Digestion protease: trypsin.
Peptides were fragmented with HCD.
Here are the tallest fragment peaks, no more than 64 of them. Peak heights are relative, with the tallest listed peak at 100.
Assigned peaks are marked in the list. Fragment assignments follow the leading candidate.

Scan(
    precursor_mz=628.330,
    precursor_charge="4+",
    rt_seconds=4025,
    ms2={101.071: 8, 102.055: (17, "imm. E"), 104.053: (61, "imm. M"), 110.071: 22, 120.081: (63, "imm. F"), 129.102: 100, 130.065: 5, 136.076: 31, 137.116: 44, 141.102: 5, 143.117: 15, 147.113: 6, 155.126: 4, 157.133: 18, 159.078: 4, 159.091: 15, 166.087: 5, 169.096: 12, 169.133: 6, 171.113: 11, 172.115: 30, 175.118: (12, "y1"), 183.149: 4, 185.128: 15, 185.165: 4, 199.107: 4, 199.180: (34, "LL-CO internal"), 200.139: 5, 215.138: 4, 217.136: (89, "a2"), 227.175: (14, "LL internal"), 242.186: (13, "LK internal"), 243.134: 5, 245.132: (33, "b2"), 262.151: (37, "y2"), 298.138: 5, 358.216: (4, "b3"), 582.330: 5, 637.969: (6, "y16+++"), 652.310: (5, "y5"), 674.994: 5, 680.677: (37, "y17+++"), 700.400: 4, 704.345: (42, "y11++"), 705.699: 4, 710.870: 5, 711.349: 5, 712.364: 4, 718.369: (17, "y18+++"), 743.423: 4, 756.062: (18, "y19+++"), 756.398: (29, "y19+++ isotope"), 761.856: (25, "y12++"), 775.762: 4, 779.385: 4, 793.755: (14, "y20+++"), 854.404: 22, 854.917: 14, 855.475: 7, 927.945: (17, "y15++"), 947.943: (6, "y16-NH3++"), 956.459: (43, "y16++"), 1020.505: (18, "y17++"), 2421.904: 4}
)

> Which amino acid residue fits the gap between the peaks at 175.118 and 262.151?
The interval measures 87.033 and matches serine (S), residue mass 87.032.

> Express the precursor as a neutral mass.
2509.291 Da = 4 × (m/z − 1.00728).

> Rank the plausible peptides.
* MLLLKGFGKDGFRFFTNFESR - 99%

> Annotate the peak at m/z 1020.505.
m/z 1020.505 is due to y17++, that is, the last 17 residues (KGFGKDGFRFFTNFESR), charge 2+.